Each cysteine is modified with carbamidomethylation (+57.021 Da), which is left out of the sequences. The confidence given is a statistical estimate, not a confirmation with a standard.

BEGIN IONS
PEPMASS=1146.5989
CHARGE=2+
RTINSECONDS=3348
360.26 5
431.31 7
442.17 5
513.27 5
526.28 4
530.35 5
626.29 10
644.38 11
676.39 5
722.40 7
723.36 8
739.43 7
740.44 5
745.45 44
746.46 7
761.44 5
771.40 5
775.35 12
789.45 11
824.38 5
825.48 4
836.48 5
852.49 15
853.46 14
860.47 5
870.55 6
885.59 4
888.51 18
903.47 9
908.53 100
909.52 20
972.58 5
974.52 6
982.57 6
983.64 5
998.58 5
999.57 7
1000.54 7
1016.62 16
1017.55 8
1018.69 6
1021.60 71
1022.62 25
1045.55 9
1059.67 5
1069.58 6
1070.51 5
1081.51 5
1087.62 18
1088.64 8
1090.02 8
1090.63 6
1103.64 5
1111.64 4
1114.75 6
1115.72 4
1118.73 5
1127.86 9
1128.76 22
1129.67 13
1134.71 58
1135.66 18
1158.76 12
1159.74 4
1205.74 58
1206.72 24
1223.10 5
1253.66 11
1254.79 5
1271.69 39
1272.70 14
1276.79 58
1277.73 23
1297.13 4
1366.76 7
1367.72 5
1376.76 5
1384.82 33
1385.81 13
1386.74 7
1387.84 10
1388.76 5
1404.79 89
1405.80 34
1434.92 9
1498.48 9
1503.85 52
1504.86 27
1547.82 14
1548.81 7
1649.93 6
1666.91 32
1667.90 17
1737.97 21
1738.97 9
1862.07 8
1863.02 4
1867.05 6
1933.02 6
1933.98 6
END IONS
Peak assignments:
  360.26 y3+ +GQR
  431.31 y4+ +A
  530.35 y5+ +V
  644.38 y6+ +N
  745.45 y7+ +T
  908.53 y8+ +Y
  1021.60 y9+ +L
  1134.71 y10+ +L
  1205.74 y11+ +A
  1276.79 y12+ +A
  1404.79 y13+ +Q
  1503.85 y14+ +V
  1666.91 y15+ +Y
  1737.97 y16+ +A
  1867.05 y17+ +E
  1090.02 y21++
  626.29 b7+
  789.45 b8+ +Y
  888.51 b9+ +V
  1016.62 b10+ +Q
  1087.62 b11+ +A
  1158.76 b12+ +A
  1271.69 b13+ +L
  1384.82 b14+ +L
  1547.82 b15+ +Y
  1862.07 b18+ +TNV
  1933.02 b19+ +A
  513.27 y5-NH3+
  1387.84 y13-NH3+
  1649.93 y15-NH3+
  771.40 b8-H2O+
  870.55 b9-H2O+
  998.58 b10-H2O+
  999.57 b10-NH3+
  1069.58 b11-H2O+
  1253.66 b13-H2O+
  1366.76 b14-H2O+
  761.44 a8+
  860.47 a9+
  746.46 y7+ isotope
  909.52 y8+ isotope
  1017.55 b10+ isotope
  1022.62 y9+ isotope
  1088.64 b11+ isotope
  1135.66 y10+ isotope
  1159.74 b12+ isotope
  1206.72 y11+ isotope
  1272.70 b13+ isotope
  1277.73 y12+ isotope
  1385.81 b14+ isotope
  1388.76 y13-NH3+ isotope
  1405.80 y13+ isotope
  1504.86 y14+ isotope
  1548.81 b15+ isotope
  1667.90 y15+ isotope
  1738.97 y16+ isotope
  1863.02 b18+ isotope
  1933.98 b19+ isotope
Ranking:
1) LPAGSEAYVQAALLYTNVAGQR (99%)
Monoisotopic mass: 2291.1910 Da
Cleavages seen: 16 of 21
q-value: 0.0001
Organism: Chlamydomonas reinhardtii
Precursor neutral mass: 2291.183 Da

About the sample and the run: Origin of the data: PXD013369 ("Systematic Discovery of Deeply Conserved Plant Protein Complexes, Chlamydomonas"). Sample species: Chlamydomonas reinhardtii. Sample details: run type: fraction series; material: whole cells; fraction: 50. Digestion protease: trypsin. Fragmented by CID. MS2 resolution: low (0.5 m/z tolerance).